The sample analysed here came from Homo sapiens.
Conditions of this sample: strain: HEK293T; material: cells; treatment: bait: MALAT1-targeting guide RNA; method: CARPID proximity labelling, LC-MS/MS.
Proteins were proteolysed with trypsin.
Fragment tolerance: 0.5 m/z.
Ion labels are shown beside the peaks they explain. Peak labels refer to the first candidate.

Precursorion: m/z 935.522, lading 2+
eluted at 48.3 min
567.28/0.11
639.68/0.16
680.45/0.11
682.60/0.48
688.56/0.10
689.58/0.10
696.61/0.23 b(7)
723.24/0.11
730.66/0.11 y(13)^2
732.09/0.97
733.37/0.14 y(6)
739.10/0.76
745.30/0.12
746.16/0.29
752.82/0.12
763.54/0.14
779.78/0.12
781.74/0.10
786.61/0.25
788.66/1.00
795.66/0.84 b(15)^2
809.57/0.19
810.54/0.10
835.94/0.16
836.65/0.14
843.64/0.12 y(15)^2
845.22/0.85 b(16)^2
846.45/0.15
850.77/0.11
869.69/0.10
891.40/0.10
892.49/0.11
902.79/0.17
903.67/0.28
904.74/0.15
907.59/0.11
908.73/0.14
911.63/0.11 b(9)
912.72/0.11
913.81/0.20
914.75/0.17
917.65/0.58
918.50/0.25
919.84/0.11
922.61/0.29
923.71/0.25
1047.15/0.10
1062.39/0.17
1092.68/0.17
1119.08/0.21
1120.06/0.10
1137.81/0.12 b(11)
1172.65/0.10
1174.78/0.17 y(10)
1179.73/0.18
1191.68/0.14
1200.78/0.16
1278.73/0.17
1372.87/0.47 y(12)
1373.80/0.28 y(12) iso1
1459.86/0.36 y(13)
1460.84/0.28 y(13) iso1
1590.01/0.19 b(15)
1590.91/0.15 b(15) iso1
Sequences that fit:
- LAIISPTSQILHTDVVY 99%
Formula: C86H140N20O26
Bonds covered: 8 of 16
Organism: Homo sapiens
Neutral mass: 1869.029 Da
Residues the ladder does not order: L1-A2, P6-T7, S8-Q9, H12-V15